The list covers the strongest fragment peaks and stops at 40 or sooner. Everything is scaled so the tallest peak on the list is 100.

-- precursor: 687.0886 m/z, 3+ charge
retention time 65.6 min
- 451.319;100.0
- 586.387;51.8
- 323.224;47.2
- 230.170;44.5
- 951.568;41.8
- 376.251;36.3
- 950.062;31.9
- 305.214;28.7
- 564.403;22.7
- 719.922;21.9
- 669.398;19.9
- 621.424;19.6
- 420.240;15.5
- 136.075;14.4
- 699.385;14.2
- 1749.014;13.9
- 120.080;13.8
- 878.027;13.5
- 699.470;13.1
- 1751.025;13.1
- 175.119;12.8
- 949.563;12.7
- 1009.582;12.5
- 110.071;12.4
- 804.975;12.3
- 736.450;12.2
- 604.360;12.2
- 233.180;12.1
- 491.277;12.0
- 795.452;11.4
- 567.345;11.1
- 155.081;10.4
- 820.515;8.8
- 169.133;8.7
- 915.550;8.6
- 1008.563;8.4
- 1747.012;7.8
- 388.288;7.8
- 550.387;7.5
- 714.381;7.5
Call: unknown
Observed mass: 2058.244 Da

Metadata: The sample material stems from Homo sapiens. Digested with trypsin. Mass spectrometer Orbitrap Exploris 480, fragmentation HCD.